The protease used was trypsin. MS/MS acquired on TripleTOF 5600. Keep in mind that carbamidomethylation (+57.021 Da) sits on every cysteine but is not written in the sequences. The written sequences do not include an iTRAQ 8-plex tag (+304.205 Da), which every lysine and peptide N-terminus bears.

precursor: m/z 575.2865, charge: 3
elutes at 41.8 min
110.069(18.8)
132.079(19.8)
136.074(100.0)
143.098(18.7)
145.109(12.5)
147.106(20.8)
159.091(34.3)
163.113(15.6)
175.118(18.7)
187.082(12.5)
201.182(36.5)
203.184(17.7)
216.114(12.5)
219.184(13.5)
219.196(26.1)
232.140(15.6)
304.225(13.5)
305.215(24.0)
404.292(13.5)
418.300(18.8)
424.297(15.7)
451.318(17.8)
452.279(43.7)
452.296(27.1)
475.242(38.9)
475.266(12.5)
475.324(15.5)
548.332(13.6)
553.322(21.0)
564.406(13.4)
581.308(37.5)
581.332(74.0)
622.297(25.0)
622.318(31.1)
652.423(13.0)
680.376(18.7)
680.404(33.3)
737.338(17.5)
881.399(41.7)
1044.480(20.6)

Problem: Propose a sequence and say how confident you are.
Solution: FEVYGSDFGWGR
Posterior probability: 0.99
Alternatives: nothing close

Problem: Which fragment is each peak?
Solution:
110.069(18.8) [?]
132.079(19.8) [?]
136.074(100.0) [imm(Y)]
143.098(18.7) [?]
145.109(12.5) [?]
147.106(20.8) [?]
159.091(34.3) [imm(W)]
163.113(15.6) [?]
175.118(18.7) [y1]
187.082(12.5) [?]
201.182(36.5) [?]
203.184(17.7) [?]
216.114(12.5) [?]
219.184(13.5) [?]
219.196(26.1) [?]
232.140(15.6) [y2]
304.225(13.5) [?]
305.215(24.0) [intact tag]
404.292(13.5) [?]
418.300(18.8) [?]
424.297(15.7) [?]
451.318(17.8) [?]
452.279(43.7) [b1]
452.296(27.1) [?]
475.242(38.9) [y4]
475.266(12.5) [?]
475.324(15.5) [?]
548.332(13.6) [?]
553.322(21.0) [a2]
564.406(13.4) [?]
581.308(37.5) [?]
581.332(74.0) [b2]
622.297(25.0) [?]
622.318(31.1) [y5]
652.423(13.0) [?]
680.376(18.7) [?]
680.404(33.3) [b3]
737.338(17.5) [y6]
881.399(41.7) [y8]
1044.480(20.6) [?]

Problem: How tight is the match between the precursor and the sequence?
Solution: The theoretical m/z is 575.2842, which gives an error of +3.9 ppm.

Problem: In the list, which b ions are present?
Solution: b1, b2 and b3.

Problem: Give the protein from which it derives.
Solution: Anthocyanin 5-aromatic acyltransferase (Ahy_Scaffold8g108339, A0A444WMY2), residues 395 to 406 (other genes whose proteins hold it: 1).